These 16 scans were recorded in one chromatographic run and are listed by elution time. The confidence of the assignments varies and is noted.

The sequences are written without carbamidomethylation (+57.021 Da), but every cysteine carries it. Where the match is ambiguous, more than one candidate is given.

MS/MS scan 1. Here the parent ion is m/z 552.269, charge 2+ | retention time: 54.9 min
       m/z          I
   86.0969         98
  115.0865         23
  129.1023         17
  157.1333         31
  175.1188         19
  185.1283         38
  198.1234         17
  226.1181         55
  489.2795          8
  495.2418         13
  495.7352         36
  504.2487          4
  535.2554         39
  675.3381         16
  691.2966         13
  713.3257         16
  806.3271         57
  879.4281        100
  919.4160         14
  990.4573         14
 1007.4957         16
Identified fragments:
175.1188 y1 +R
691.2966 y6
806.3271 y7 +N(+0.98)
919.4160 y8 +I
990.4573 y9 +A
495.7352 y9++
185.1283 b2 +IA
157.1333 a2
86.0969 imm. L/I
Proposed peptides:
* IAIN(+0.98)GSQEDR, 0.99

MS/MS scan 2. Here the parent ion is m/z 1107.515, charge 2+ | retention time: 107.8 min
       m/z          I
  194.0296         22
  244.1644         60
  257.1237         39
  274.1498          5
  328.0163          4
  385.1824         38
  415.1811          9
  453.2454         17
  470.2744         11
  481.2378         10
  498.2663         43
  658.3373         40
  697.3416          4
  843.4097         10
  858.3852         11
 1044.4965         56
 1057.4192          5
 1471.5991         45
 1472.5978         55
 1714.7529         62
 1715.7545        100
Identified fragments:
244.1644 y2 +PK
658.3373 y6
843.4097 y8 +GQ
1714.7529 y17
257.1237 b3 +AGQ
385.1824 b4 +Q
498.2663 b5 +L
481.2378 b5-NH3
415.1811 int(PTTD)
1715.7545 y17 13C
Proposed peptides:
* AGQQLPEGMGVDADGQPTTDPK selected as M+2, 0.55
* AGQQLPEGMGVDANGEPTTDPK selected as M+2, 0.30

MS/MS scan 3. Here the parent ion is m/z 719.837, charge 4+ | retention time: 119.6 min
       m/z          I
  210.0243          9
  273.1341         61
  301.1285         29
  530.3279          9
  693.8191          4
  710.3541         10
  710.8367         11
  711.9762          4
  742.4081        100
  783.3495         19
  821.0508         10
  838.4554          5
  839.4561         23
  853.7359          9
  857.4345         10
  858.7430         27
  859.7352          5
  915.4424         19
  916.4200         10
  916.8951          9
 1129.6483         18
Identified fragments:
530.3279 y4
742.4081 y6 +PD
857.4345 y7 +D
915.4424 y16++
858.7430 y22+++
301.1285 b2 +NW
710.8367 y12-NH3++
273.1341 a2
Proposed peptides:
* NWNLDCKNPHTGEQVSHDPDELLR selected as M+2, 0.55

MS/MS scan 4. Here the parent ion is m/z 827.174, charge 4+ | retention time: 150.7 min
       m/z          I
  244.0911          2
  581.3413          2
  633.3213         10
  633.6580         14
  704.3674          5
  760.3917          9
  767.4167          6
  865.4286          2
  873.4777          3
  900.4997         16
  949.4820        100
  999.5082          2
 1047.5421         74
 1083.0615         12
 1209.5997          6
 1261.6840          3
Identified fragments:
704.3674 y6
900.4997 y8 +PV
865.4286 y16++
949.4820 y18++ +PA
633.3213 y18+++
1047.5421 y20++ +PV
1083.0615 y21++ +A
581.3413 b6
767.4167 b7 +W
1209.5997 b11
244.0911 int(DQ)
633.6580 y18+++ 13C
Proposed peptides:
* GQKPVAWDQQAPVPAACQGKGDLPVLQQMGK selected as M+3, 0.90

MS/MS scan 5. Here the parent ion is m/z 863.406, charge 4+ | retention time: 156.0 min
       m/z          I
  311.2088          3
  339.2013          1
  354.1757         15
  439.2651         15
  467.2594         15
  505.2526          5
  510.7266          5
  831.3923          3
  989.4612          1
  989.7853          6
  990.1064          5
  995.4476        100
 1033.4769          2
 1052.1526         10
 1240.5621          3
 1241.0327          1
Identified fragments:
505.2526 y4
510.7266 y8++
995.4476 y25+++
1052.1526 y27+++ +GI
831.3923 y29++++ +PA
354.1757 b5
467.2594 b6 +I
439.2651 a6
339.2013 int(PAGI)
Proposed peptides:
* AGPAGIPTQTAFSQSTRWETLDDDREN(+0.98)GCIR, 0.55

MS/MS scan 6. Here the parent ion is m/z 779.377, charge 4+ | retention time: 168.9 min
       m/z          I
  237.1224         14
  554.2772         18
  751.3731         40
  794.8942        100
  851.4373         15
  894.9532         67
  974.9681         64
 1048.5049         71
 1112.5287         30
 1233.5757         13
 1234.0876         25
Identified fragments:
554.2772 y5
751.3731 y13++
794.8942 y14++ +S
851.4373 y15++ +I
894.9532 y16++ +S
974.9681 y17++ +C
1048.5049 y18++ +F
1112.5287 y19++ +Q
1233.5757 y21++ +NQ
1234.0876 y21++ 13C
Proposed peptides:
* GNITYVNQQFCSISGYSREELLGANHR selected as M+1, 0.85

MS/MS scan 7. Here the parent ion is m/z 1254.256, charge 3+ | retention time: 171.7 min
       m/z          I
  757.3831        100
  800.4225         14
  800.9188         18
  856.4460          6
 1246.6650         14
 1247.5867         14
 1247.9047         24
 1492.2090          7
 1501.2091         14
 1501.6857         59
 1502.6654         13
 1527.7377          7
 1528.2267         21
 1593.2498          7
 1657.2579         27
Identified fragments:
757.3831 y7
856.4460 y8 +V
800.4225 y16++
1492.2090 y28++
1527.7377 y29++ +A
1593.2498 y30++ +M
1657.2579 y32++ +GA
1501.6857 b30++
1247.5867 prec-H2O+++
1247.9047 prec-NH3+++
800.9188 y16++ 13C
1528.2267 y29++ 13C
Proposed peptides:
* GMGSLGAMAQAQGSSDRYFQ(+0.98)DSSAGAEKLVPEGIEGR selected as M+2, 0.20
* GMGSLGAMAQ(+0.98)AQGSSDRYFQDSSAGAEKLVPEGIEGR selected as M+2, 0.20
* GMGSLGAMAQAQ(+0.98)GSSDRYFQDSSAGAEKLVPEGIEGR selected as M+2, 0.20

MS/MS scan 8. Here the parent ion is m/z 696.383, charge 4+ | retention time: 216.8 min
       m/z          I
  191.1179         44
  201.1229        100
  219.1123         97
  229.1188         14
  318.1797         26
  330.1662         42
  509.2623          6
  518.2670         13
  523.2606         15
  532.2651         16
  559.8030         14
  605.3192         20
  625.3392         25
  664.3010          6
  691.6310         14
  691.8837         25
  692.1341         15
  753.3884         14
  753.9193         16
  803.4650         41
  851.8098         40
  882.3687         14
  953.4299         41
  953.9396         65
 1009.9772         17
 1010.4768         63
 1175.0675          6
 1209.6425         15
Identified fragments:
625.3392 y5
753.3884 y6 +Q
1209.6425 y10
605.3192 y10++
753.9193 y13++ +ALL
803.4650 y14++ +V
851.8098 y23+++
229.1188 b2 +EV
532.2651 b10++
523.2606 b10-H2O++
201.1229 a2
691.6310 prec-H2O++++
691.8837 prec-NH3++++
692.1341 prec-NH3++++ 13C
Proposed peptides:
* EVGAAIDRNHLVALLSQQLQHELAR selected as M+1, 0.90

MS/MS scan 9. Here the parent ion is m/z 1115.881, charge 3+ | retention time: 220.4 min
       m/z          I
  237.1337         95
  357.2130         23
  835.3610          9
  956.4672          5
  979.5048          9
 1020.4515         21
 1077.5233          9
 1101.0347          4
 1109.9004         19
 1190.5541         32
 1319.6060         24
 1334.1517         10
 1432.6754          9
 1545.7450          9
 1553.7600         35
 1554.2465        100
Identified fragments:
1020.4515 y9
1190.5541 y11 +GL
1319.6060 y12 +E
1432.6754 y13 +L
1334.1517 y23++
1554.2465 y27++
237.1337 b2 +VH
956.4672 b16++
1077.5233 b18++ +LE
1545.7450 y27-NH3++
Proposed peptides:
* VHPTELPHLQQQ(+0.98)LMEELEGLNASDESIER selected as M+2, 0.15
* VHPTELPHLQQ(+0.98)QLMEELEGLNASDESIER selected as M+2, 0.10
* VHPTELPHLQ(+0.98)QQLMEELEGLNASDESIER selected as M+2, 0.10
* VHPTELPHLQQQLMEELEGLNASDESIER selected as M+3, 0.10

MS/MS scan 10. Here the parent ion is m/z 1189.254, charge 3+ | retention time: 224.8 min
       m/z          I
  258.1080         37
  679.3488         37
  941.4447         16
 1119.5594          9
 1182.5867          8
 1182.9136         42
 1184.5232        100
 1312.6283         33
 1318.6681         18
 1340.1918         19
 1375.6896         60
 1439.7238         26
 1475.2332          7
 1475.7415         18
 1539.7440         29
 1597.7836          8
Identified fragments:
679.3488 y7
941.4447 y9 +FD
1184.5232 y12 +GAD
1312.6283 y13 +K
1539.7440 y15 +NL
1119.5594 y22++
1375.6896 y27++
1439.7238 y28++ +Q
1475.2332 y29++ +A
258.1080 b3 +AAD
1182.5867 prec-H2O+++
1182.9136 prec-NH3+++
1475.7415 y29++ 13C
Proposed peptides:
* AADLDEAQAQEALKAAEN(+0.98)ALNLKGADFDYGAAAAR selected as M+2, 0.65
* AADLDEAQAQEALKAAENALN(+0.98)LKGADFDYGAAAAR selected as M+2, 0.20

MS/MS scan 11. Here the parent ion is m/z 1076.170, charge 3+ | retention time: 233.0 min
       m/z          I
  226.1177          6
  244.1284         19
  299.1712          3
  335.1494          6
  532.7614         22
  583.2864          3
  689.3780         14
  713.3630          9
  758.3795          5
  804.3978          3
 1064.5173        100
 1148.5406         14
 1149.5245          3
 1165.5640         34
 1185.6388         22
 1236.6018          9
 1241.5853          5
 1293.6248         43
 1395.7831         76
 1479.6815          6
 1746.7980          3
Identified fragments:
335.1494 y2 +CR
689.3780 y5 +QLL
804.3978 y6 +D
1064.5173 y8 +PY
532.7614 y8++
1165.5640 y9 +T
583.2864 y9++
1236.6018 y10 +A
1293.6248 y11 +G
244.1284 b3 +SVG
713.3630 b7
1746.7980 b17
1148.5406 y9-NH3
226.1177 b3-H2O
299.1712 int(QIG)
Proposed peptides:
* SVGMPQIGAQTLTESDMWGATPYDQLLCR selected as M+1, 0.90

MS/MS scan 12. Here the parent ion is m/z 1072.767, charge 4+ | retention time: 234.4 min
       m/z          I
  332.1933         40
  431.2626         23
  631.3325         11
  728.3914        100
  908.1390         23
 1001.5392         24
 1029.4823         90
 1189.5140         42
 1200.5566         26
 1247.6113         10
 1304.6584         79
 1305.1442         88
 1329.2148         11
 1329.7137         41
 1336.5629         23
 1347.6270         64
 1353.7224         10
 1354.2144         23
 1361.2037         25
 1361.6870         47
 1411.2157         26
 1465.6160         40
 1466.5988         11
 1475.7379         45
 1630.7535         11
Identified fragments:
332.1933 y3 +NAK
431.2626 y4 +V
631.3325 y6 +AE
728.3914 y7 +P
1029.4823 y10 +GDE
1189.5140 y11 +C
1336.5629 y12 +F
1465.6160 y13 +E
1200.5566 b10
1347.6270 b11 +F
1630.7535 b14 +PAD
1247.6113 b22++
1305.1442 b23++ +N(+0.98)
1361.6870 b24++ +L
908.1390 b24+++
1411.2157 b25++ +V
1475.7379 b26++ +E
Proposed peptides:
* DIVWHSVAEYFPADPERPTLGIN(+0.98)LVEFCGDEPAEVNAK selected as M+2, 0.85

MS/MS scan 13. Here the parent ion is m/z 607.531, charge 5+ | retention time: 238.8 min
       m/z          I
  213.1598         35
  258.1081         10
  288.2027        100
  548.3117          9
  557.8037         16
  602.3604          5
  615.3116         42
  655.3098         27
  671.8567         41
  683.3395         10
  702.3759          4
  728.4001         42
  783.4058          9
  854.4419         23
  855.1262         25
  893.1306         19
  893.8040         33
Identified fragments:
288.2027 y2 +LR
655.3098 y5 +HDD
783.4058 y6 +K
854.4419 y7 +A
557.8037 y9++ +LF
615.3116 y10++ +D
671.8567 y11++ +L
728.4001 y12++ +L
702.3759 y18+++
893.1306 y24+++
213.1598 b2 +VI
258.1081 int(AAD)
Proposed peptides:
* VIAADSGTVLHQGDVLLLDLFAKHDDLR selected as M+2, 0.90

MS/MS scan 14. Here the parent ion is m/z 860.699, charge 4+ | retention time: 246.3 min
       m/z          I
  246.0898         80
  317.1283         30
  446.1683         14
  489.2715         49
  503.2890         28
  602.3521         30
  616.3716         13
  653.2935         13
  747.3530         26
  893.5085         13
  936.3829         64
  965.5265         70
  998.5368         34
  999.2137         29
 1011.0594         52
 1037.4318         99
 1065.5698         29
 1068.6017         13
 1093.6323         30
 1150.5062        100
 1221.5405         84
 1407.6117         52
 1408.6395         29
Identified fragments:
893.5085 y8
1093.6323 y10 +SI
1011.0594 y19++
965.5265 y28+++
998.5368 y29+++ +V
246.0898 b2 +MN
317.1283 b3 +A
446.1683 b4 +E
653.2935 b13++
1150.5062 b12-H2O
Proposed peptides:
* MNAEVGGHLMAGHIATTAEIVELSIKETGAFIK selected as M+1, 0.90

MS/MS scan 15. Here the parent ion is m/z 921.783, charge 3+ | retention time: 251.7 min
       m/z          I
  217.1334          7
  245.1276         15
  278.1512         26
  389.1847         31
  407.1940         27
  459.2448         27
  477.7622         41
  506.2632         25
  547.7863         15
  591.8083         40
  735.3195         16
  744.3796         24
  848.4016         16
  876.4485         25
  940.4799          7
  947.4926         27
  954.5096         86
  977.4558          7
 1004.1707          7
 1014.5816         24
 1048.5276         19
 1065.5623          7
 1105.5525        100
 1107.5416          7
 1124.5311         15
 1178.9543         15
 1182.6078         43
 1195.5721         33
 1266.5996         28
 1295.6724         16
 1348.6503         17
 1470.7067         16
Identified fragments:
278.1512 y2 +MK
407.1940 y3 +E
506.2632 y4 +V
876.4485 y7 +EQL
947.4926 y8 +A
1048.5276 y9 +T
1105.5525 y10 +G
1348.6503 y12 +GW
1195.5721 b11
1266.5996 b12 +A
1470.7067 b14 +FG
389.1847 y3-H2O
1107.5416 y20-H2O++
848.4016 b16-H2O++
217.1334 int(PF-CO)
245.1276 int(PF)
Proposed peptides:
* GDPFINESHVVAFGWGTAEQLVEMK selected as M+2, 0.90

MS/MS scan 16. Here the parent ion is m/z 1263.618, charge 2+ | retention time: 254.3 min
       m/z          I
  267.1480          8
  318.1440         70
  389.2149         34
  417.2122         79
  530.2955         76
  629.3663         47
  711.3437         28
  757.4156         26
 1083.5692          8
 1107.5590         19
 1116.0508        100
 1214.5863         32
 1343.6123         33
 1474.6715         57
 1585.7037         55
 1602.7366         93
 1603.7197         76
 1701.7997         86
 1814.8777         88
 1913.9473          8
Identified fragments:
1214.5863 y10
1474.6715 y12 +ME
1602.7366 y13 +Q
1701.7997 y14 +V
1814.8777 y15 +L
1913.9473 y16 +V
1116.0508 y19++ +PGY
711.3437 b6
1585.7037 y13-NH3
267.1480 a2
318.1440 int(PGY)
417.2122 int(PGYV)
530.2955 int(PGYVL)
Proposed peptides:
* FFPGYVLVQMEMNEGTWHLVK selected as M+1, 0.90

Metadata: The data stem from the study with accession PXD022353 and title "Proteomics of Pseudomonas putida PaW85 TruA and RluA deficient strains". This one is from Pseudomonas putida KT2440. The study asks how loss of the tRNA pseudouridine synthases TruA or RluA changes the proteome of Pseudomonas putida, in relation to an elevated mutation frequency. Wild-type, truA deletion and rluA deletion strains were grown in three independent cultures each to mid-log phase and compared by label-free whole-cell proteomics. Sample conditions: strain: PaW85 (KT2440 isogenic); material: whole cells; genotype: wild type; medium: M9 glucose + casamino acids; time: mid-log phase. Digestion of the proteins employed trypsin. The instrument used was LTQ Orbitrap XL.